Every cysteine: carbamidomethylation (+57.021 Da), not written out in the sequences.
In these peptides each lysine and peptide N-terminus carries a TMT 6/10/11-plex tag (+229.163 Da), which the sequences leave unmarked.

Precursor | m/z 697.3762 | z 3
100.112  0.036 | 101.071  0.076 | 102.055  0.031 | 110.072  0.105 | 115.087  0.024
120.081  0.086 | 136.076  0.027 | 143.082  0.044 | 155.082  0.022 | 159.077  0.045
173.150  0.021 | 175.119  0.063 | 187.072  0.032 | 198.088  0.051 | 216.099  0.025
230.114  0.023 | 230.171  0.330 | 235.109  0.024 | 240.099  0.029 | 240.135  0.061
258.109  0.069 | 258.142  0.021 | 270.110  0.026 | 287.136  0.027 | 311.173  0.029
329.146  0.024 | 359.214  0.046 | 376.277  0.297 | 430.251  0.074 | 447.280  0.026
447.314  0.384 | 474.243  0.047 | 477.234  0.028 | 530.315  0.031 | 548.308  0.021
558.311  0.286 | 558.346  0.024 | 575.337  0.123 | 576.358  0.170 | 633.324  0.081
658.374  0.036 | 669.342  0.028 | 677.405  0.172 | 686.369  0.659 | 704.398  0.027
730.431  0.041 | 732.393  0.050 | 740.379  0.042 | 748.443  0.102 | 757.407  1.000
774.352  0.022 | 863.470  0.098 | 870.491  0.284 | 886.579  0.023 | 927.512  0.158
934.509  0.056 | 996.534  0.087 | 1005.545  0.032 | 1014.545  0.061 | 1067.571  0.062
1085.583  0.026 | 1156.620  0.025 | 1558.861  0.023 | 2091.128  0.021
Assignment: EAQQALGSAAADATEAK (0.99)
Chemical formula: C82[13C]8H150N22[15N]2O32; Calculated mass: 2089.1057 Da; Bonds covered: 16 of 16; Protein match: Laminin subunit gamma-1 (LAMC1, P11047); Position in protein: 1407-1423; Protein's organism: Homo sapiens; Precursor neutral mass: 2089.107 Da
Fragment annotation: 757.407 is b5 | 686.369 is b4 | 447.314 is y2 | 230.171 is cleaved tag | 376.277 is y1 | 558.311 is b3 | 870.491 is b6 | 677.405 is y4 | 576.358 is y3 | 927.512 is b7 | 748.443 is y5 | 863.470 is y6 | 996.534 is b8-H2O | 101.071 is immonium Q | 430.251 is b2 | 258.109 is internal AAD | 1067.571 is b9-H2O | 1014.545 is b8 | 934.509 is y7 | 198.088 is internal GSA-H2O | 359.214 is b1 | 159.077 is internal SA | 143.082 is internal AA | 740.379 is b5-NH3 | 730.431 is y5-H2O | 658.374 is a4 | 1005.545 is y8 | 187.072 is internal AD | 102.055 is immonium E | 530.315 is a3 | 669.342 is b4-NH3 | 287.136 is internal GSAA | 1085.583 is b9 | 1156.620 is b10 | 216.099 is internal GSA | 329.146 is internal AAAD | 558.346 is y3-H2O | 115.087 is internal AA-CO | 230.114 is internal SAA

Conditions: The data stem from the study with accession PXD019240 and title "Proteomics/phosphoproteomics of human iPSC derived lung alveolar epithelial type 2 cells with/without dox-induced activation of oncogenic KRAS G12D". In terms of species, the sample is from Homo sapiens. Experimental condition: strain: iPSC line with NKX2-1 GFP and SFTPC tdTomato reporters; material: iPSC-derived alveolar epithelial type 2 cells; genotype: doxycycline-inducible KRAS G12D in AAVS1; extract: whole proteome; tmt mix: doxycycline vs vehicle. Proteins were digested with trypsin. Spectrometer: Q Exactive HF-X. Processing: isotope clusters collapsed and converted to charge 1; other peaks left as measured.